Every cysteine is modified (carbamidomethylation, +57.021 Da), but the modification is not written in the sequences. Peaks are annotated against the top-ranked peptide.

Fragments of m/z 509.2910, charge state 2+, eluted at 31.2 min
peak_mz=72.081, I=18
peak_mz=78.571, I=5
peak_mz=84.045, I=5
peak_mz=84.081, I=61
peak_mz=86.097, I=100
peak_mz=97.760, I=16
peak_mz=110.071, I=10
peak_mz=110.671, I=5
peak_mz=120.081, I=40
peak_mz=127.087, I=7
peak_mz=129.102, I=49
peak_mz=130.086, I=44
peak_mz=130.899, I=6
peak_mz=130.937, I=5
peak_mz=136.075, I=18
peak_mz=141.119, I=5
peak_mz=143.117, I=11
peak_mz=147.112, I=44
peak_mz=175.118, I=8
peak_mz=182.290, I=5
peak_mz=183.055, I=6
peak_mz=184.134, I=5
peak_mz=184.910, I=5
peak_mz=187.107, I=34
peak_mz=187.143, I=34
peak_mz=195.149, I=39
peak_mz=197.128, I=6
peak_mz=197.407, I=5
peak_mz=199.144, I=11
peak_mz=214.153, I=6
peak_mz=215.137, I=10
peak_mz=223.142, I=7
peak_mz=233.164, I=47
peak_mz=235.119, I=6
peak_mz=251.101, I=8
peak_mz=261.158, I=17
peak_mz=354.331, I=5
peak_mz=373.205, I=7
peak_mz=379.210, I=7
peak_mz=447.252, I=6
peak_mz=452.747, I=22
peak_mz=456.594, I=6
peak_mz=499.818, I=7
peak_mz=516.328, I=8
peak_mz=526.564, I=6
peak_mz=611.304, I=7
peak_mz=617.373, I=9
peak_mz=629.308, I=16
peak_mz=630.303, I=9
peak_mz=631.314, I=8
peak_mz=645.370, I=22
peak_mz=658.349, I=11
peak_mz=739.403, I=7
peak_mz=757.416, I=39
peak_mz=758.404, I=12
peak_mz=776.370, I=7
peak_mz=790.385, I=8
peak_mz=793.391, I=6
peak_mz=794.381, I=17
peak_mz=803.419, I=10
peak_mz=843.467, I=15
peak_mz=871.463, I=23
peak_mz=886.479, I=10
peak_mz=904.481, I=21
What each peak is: [(147.11, "y1"), (373.21, "y3"), (658.35, "y5"), (757.42, "y6"), (379.21, "y6 2+"), (904.48, "y7"), (452.75, "y7 2+"), (261.16, "b2"), (516.33, "b4"), (645.37, "b5"), (871.46, "b7"), (129.10, "y1-H2O"), (130.09, "y1-NH3"), (739.40, "y6-H2O"), (886.48, "y7-H2O"), (233.16, "a2"), (617.37, "a5"), (843.47, "a7"), (72.08, "V immonium"), (84.05, "E-H2O immonium"), (84.08, "K-NH3 immonium"), (86.10, "L/I immonium"), (120.08, "F immonium")]
Candidate sequences:
  LFVREPEK [confident]
Formula: C47H76N12O13; Calculated mass: 1016.5655 Da; Mass error: +1.9 ppm; Share of listed intensity explained: 60%; Bond coverage: 6 of 7; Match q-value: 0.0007; Organism: Homo sapiens

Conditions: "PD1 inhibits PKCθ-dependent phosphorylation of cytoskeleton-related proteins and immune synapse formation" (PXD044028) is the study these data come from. Organism: Homo sapiens. The sample: material: primary CD4 T cells; extract: anti-PKCθ immunoprecipitation. The protein sample was treated with trypsin for digestion.